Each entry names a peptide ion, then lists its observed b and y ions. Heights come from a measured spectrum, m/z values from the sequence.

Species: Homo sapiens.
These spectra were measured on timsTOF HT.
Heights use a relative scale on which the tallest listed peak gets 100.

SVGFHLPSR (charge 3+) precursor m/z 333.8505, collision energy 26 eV
305.177	51	y5++
359.204	100	y3
472.288	62	y4
609.347	28	y5
756.415	20	y6
813.437	32	y7

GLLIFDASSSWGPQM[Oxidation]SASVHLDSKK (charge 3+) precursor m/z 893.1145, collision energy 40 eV
284.197	34	b3
477.267	35	y4
590.351	31	y5
722.367	100	y13++
730.413	74	b7
750.877	97	y14++
843.917	33	y15++
930.949	36	y17++
974.465	31	y18++
1067.497	39	y20++
1071.579	27	y10
1141.031	25	y21++
1197.573	51	y22++
1254.115	50	y23++

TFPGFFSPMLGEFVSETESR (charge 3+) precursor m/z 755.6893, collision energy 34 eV
249.123	7	b2
262.151	13	y2
346.176	10	b3
391.194	27	y3
403.198	7	b4
404.196	7	y7++
477.730	11	y8++
492.241	39	y4
542.251	11	y9++
550.266	11	b5
621.284	19	y5
627.304	17	y11++
697.334	18	b6
708.316	100	y6
741.351	17	y13++
784.366	7	b7
784.867	12	y14++
807.384	13	y7
858.401	10	y15++
881.419	9	b8
954.453	18	y8
1008.972	37	y18++
1012.460	6	b9
1083.495	11	y9
1125.544	9	b10
1140.517	19	y10
1182.565	12	b11
1253.601	11	y11
1311.608	13	b12
1384.641	6	y12
1458.676	13	b13
1481.694	11	y13

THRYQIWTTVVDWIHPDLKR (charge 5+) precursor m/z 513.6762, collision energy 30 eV
239.114	33	b2
303.214	27	y2
343.672	43	b5++
383.222	61	y6++
395.215	17	b3
400.214	26	b6++
416.298	33	y3
493.254	43	b7++
531.325	20	y4
532.804	17	y8++
543.778	24	b8++
558.278	22	b4
590.317	47	y9++
594.301	39	b9++
628.378	100	y5
639.851	27	y10++
686.337	29	b5
765.437	53	y6
799.421	32	b6
878.521	19	y7
900.465	20	b14++
985.500	33	b7
1064.600	25	y8
1179.627	10	y9
1187.596	21	b9

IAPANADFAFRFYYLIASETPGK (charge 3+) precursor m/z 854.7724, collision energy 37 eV
301.187	42	y3
402.235	41	y4
689.346	100	y7
802.430	49	y8
881.962	26	y15++
915.515	27	y9
955.496	57	y16++
973.004	55	b17++
1013.009	34	y17++
1048.528	49	y18++
1081.041	50	b19++
1105.549	74	y19++
1141.068	38	y20++
1189.594	28	y21++

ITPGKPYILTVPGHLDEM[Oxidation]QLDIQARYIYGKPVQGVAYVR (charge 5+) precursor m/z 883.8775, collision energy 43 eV
379.216	19	b7++
396.722	57	y7++
435.758	74	b8++
437.251	48	y3
446.256	60	y8++
494.782	60	y9++
497.308	24	b5
508.288	39	y4
558.830	49	y10++
587.341	33	y11++
592.358	30	b11++
594.361	15	b6
607.356	14	y5
664.378	32	y6
668.872	61	y12++
669.395	28	b13++
737.924	47	b14++
757.424	24	b7
792.436	63	y7
794.466	39	b15++
806.946	20	y14++
870.508	33	b8
884.996	24	y15++
891.505	30	y8
916.501	60	b17++
920.515	28	y16++
983.592	21	b9
984.544	27	y17++
988.557	100	y9
990.019	33	b18++
1041.086	55	y18++
1054.048	50	b19++
1084.640	35	b10
1098.600	27	y19++
1110.590	17	b20++
1116.652	16	y10
1155.142	20	y20++
1168.104	32	b21++
1173.674	19	y11
1183.708	30	b11
1219.171	34	y21++
1288.675	22	b23++
1292.689	33	y22++
1337.783	26	b13
1357.210	19	y23++
1414.724	37	y24++
1568.306	20	y27++